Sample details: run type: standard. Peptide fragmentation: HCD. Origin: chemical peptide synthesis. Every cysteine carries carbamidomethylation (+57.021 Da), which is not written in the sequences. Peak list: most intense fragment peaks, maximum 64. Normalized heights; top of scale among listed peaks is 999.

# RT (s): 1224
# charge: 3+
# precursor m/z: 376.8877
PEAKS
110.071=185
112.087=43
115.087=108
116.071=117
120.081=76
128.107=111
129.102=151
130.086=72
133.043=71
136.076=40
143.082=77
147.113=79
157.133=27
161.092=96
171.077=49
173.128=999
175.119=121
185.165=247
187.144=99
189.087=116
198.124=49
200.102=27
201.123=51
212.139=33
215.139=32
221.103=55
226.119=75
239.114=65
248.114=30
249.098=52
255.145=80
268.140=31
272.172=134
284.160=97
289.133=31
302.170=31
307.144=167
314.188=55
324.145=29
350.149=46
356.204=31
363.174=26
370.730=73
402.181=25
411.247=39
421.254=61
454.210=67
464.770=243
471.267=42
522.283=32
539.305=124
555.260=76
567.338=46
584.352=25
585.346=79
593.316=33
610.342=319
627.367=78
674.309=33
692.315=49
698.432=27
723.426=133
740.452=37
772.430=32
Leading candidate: SISTLAQRPR (confidence 0.99)
Elemental formula: C47H85N17O15 | Theoretical neutral mass: 1127.6411 Da | Mass error: +0.1 ppm | Share of listed intensity explained: 55% | Precursor neutral mass: 1127.641 Da
Assigned peaks: immonium R-NH3 (112.087) | internal-ST-CO (161.092) | internal-ST-H2O (171.077) | a2 (173.128) | y1 (175.119) | internal-TL-CO (187.144) | internal-ST (189.087) | internal-AQ (200.102) | b2 (201.123) | internal-TL (215.139) | y2-NH3 (255.145) | y2 (272.172) | internal-IST-H2O (284.160) | internal-IST (302.170) | y5 2+ (314.188) | internal-AQR (356.204) | y6 2+ (370.730) | y3-NH3 (411.247) | y7 2+ (421.254) | y8 2+ (464.770) | y4-NH3 (539.305) | y5-NH3 (610.342) | y5 (627.367) | y6-NH3 (723.426) | y6 (740.452)